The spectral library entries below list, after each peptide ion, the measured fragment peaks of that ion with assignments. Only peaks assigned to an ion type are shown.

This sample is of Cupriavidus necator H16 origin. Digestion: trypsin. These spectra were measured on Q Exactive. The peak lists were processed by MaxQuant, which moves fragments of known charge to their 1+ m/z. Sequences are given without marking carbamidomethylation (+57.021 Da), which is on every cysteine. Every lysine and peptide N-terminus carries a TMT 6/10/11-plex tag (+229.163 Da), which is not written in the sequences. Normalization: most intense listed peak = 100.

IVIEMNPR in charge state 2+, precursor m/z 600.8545
102.056   4.52 (immonium E)
104.054   5.21 (immonium M)
112.088   8.46 (immonium R-17)
158.093   7.03 (y_1-17)
175.120   27.30 (y_1)
230.172   56.63 (cleaved tag)
255.147   19.78 (y_2-17)
272.173   9.30 (y_2)
315.262   9.63 (a_1)
343.256   11.91 (b_1)
369.191   3.43 (y_3-17)
442.325   11.37 (b_2)
517.258   7.62 (y_4)
555.410   6.47 (b_3)
646.300   1.93 (y_5)
684.452   13.96 (b_4)
759.383   3.19 (y_6)
815.494   4.32 (b_5)
858.453   11.31 (y_7)
929.533   5.40 (b_6)
1200.709   100.00 (p)
Match probability: 0.99

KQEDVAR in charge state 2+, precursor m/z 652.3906
112.088   1.68 (immonium R-17)
158.093   1.67 (y_1-17)
175.120   12.72 (y_1)
229.130   1.42 (y_2-17)
230.171   7.50 (cleaved tag)
246.157   1.02 (y_2)
345.226   14.79 (y_3)
460.253   2.68 (y_4)
587.429   2.01 (b_1)
643.386   1.20 (p-18^2)
844.533   1.60 (b_3)
942.539   2.44 (b_4-17)
959.559   22.53 (b_4)
1058.630   3.71 (b_5)
1101.671   1.15 (a_6)
1129.665   2.58 (b_6)
1303.777   100.00 (p)
Match probability: 0.99